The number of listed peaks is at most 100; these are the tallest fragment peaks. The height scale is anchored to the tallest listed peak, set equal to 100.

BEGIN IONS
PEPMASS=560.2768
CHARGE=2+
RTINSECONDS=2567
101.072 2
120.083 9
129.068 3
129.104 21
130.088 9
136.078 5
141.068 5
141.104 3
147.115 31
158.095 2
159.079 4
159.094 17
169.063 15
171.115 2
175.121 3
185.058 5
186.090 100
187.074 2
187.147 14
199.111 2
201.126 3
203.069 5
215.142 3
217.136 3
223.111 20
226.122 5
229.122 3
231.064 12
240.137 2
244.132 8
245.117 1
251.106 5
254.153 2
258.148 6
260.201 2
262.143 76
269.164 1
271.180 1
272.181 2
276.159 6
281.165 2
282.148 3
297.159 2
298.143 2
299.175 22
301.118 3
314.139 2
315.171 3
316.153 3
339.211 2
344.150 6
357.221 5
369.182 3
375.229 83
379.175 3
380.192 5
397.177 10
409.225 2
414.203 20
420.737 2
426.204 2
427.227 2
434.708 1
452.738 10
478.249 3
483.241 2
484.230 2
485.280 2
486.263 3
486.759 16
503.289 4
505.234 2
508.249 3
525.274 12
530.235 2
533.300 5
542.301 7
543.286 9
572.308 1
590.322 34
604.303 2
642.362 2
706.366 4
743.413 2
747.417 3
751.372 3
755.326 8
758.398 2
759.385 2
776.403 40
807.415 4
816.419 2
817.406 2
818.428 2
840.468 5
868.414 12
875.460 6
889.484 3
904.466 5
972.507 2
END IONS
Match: DDIWGGTVEK, confident
Modified residues: none
Calculated mass: 1118.5244 Da
Error: +13.1 ppm
Bond coverage: 7 of 9
Neutral mass: 1118.539 Da
Annotated peaks:
129.104 y1-H2O
130.088 y1-NH3
147.115 y1
159.094 imm W
203.069 a2
231.064 b2
258.148 y2-H2O
276.159 y2
315.171 int GGTV
316.153 a3
344.150 b3
357.221 y3-H2O
375.229 y3
380.192 y7-NH3 2+
530.235 b4
533.300 y5
572.308 y6-H2O
590.322 y6
758.398 y7-H2O
776.403 y7
889.484 y8
Probable co-eluting peptide: TIPTDLVGM[Oxidation]R [z=2] - y1 175.121, b2 215.142, y4 478.249, y6 706.366, y7 807.415, y8 904.466

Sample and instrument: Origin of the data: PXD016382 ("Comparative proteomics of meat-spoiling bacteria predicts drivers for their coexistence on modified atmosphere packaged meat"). Cleaved with trypsin. MS2 spectra: HCD, acquired on Q Exactive HF-X.